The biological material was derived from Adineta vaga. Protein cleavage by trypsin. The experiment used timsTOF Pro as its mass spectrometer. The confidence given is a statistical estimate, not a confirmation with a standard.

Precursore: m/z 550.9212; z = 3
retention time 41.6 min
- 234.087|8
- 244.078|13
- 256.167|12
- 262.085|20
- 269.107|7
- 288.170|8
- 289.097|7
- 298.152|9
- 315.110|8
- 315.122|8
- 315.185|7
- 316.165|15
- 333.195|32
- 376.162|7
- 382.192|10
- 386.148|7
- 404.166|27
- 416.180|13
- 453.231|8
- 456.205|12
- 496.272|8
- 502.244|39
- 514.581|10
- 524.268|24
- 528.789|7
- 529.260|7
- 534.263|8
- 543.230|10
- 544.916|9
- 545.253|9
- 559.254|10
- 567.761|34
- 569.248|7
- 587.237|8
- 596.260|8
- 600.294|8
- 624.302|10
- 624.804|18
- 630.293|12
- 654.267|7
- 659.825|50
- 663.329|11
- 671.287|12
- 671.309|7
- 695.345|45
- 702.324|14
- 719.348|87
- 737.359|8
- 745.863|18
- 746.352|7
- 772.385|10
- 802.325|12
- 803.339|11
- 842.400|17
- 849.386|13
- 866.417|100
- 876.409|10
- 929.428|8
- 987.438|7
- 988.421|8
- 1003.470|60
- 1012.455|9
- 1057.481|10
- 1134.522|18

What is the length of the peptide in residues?
Residue count: 14.

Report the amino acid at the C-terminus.
Lysine (K)

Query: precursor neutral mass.
It is 1649.742 Da, since (m/z − 1.00728) × 3 gives that value.

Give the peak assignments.
y2+ +WK at 333.195; y6+ at 719.348; y7+ +F at 866.417; y8+ +H at 1003.470; y8++ at 502.244; y9+ +M at 1134.522; y9++ at 567.761; y10++ +I at 624.302; y11++ +A at 659.825; y12++ +A at 695.345; y13++ +T at 745.863; b2+ +C(+57.02)T at 262.085; b4+ +AA at 404.166; y2-NH3+ at 316.165; y6-NH3+ at 702.324; y7-NH3+ at 849.386; y9-NH3++ at 559.254; y13-NH3++ at 737.359; b2-H2O+ at 244.078; b3-H2O+ at 315.110; b4-H2O+ at 386.148; b10-H2O++ at 543.230; b11-NH3++ at 587.237; a2+ at 234.087; a4+ at 376.162; p-H2O+++ at 544.916; p-NH3+++ at 545.253; internal AAI at 256.167; internal MH at 269.107; internal IMH at 382.192; internal AIMH at 453.231; internal IMHF at 529.260

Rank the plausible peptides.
{"C(+57.02)TAAIMHFGNSQWK": 0.99}